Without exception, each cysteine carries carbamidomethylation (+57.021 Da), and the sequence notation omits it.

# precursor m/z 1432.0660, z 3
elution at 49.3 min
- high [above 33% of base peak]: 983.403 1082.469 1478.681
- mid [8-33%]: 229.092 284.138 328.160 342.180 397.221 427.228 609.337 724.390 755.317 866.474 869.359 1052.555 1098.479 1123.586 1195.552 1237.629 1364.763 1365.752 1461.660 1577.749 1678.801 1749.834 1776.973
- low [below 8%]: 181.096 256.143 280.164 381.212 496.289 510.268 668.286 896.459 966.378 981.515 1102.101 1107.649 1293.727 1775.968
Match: IKPPFPAVSGLWANPTVVNNVETIATVPWIVNNSGDDYAK
Match probability: 90%
Modifications: none
Error: -8.1 ppm
Matched intensity: 77%
Cleavages seen: 15 of 39
Species: Flavobacterium johnsoniae
Neutral mass: 4293.176 Da
Peak labels: NN internal (229.092), PW-CO internal (256.143), PW internal (284.138), VNN internal (328.160), PPF internal (342.180), y(3) (381.212), PWI internal (397.221), VVNN internal (427.228), VPWI internal (496.289), PPFPA internal (510.268), PPFPAV internal (609.337), y(6) (668.286), y(7) (755.317), y(8) (869.359), y(9)-NH3 (966.378), y(9) (983.403), y(10) (1082.469), b(11) (1107.649), y(11) (1195.552), b(12) (1293.727), b(13) (1364.763), y(13)-NH3 (1461.660), y(13) (1478.681), y(14) (1577.749), y(15) (1678.801), y(16) (1749.834), b(17) (1775.968), b(17) isotope (1776.973)

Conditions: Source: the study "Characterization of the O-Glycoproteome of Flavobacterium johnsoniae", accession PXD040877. Species sampled: Flavobacterium johnsoniae UW101. Experimental condition: strain: UW101; material: soluble fraction; extract: SDS-PAGE gel bands, trypsin digest. Enzyme used for proteolysis: trypsin. Mass spectrometer used: Orbitrap Fusion Lumos.